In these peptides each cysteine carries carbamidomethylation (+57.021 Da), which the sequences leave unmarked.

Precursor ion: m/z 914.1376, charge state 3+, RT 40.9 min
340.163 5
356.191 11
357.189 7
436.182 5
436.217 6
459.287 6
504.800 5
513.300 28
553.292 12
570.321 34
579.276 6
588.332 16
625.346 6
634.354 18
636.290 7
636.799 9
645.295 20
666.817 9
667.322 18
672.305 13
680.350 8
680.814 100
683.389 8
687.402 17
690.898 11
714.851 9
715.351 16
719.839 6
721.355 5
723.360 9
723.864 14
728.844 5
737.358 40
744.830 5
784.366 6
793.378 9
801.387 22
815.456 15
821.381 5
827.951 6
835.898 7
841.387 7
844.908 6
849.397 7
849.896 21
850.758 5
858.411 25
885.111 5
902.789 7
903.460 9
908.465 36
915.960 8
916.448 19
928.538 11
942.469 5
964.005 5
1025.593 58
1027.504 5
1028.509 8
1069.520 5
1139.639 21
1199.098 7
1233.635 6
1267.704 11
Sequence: NQIDHLGFYSNAIQNPLQVELAQK
Match probability: 50%
Also possible: NQLDHLGFYSNAIQNPLQVELAQK, probability 50%
Peak assignments (best match): 356.19 -> b3; 436.18 -> internal-YSNA; 459.29 -> y4; 513.30 -> y9^2; 570.32 -> y10^2; 579.28 -> b10-H2O^2; 588.33 -> y5; 625.35 -> y11-H2O^2; 634.35 -> y11^2; 636.29 -> b11-H2O^2; 645.30 -> b11^2; 672.31 -> b12-NH3^2; 680.81 -> b12^2; 687.40 -> y6; 690.90 -> y12^2; 721.36 -> b6; 728.84 -> b13-NH3^2; 737.36 -> b13^2; 801.39 -> b14^2; 815.46 -> y7; 849.40 -> b15-H2O^2; 849.90 -> b15-NH3^2; 858.41 -> b15^2; 908.47 -> parent-NH3^3; 928.54 -> y8; 1025.59 -> y9; 1027.50 -> b18^2; 1139.64 -> y10; 1233.64 -> b22^2; 1267.70 -> y11

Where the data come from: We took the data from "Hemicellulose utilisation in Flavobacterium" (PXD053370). The sample originates from Flavobacterium sp. F52. Sample details: strain: DSM2064 (UW101); material: whole cells; medium: minimal A medium with xyloglucan. Protein digestion was performed with trypsin. Spectra were acquired on Orbitrap Fusion.